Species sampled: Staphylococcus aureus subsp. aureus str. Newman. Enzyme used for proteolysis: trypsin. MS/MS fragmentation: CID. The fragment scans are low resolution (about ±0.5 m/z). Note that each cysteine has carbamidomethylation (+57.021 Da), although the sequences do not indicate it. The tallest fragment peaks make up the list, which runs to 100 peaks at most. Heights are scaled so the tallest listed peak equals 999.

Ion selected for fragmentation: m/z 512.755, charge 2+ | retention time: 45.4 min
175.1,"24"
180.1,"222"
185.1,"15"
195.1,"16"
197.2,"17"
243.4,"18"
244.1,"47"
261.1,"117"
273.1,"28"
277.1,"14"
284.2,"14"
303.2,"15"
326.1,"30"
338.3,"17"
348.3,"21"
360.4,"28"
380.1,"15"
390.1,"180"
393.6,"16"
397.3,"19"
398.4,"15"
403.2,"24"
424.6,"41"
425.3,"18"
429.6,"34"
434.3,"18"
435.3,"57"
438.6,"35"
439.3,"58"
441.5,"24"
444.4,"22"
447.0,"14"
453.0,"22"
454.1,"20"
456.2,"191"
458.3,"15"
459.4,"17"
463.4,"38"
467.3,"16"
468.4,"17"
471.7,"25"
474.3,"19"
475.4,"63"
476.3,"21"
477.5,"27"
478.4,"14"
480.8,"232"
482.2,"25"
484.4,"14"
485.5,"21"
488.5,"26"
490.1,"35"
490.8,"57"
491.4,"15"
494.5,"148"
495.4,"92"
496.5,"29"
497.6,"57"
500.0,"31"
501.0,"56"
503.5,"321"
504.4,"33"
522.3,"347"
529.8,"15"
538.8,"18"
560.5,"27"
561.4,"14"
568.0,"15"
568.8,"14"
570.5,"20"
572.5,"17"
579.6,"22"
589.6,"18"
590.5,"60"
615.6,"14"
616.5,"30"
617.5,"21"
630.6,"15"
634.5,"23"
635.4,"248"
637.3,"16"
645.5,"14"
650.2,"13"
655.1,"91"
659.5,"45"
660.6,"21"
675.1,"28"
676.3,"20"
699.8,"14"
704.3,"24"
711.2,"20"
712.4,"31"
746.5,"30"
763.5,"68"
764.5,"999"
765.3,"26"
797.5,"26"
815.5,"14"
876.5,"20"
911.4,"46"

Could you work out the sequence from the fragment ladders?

Given a precursor m/z of 512.755 and a charge of 2+, the neutral mass equals 1023.495 Da.

Stepping through the y ions from the C-terminus, beginning from water plus a proton (19.018):
y? 348.3: +329.3 = an unread stretch
y? 435.3: +87.0 = S
y? 522.3: +87.0 = S
y? 635.4: +113.1 = L/I
y? 764.5: +129.1 = E
y? 911.4: +146.9 = maybe F, or M(+15.99)
MH+ exceeds the last y ion by 113.1, corresponding to L/I

b ladder, starting at 1.007 for a proton, read from the N-terminus:
b2 261.1: +260.1 = maybe E + M, or F + L/I, or L/I + M(+15.99), or P + Y; order not shown
b3 390.1: +129.0 = E

Partial sequence: L[gap 146.9]ELSS[gap 329.3]. I and L are not distinguished.

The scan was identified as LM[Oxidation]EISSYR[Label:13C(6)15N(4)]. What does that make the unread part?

146.9 = M[Oxidation] (calculated 147.035)
329.3 = YR[Label:13C(6)15N(4)] (calculated 329.173)
Whole peptide: calculated 1023.493 Da, measured 1023.495.

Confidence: 0.99
Fragment ions: 261.1: b2, 348.3: y2, 390.1: b3, 435.3: y3, 456.2: y7++, 503.5: prec-H2O++, 522.3: y4, 635.4: y5, 764.5: y6, 765.3: y6 M+1, 911.4: y7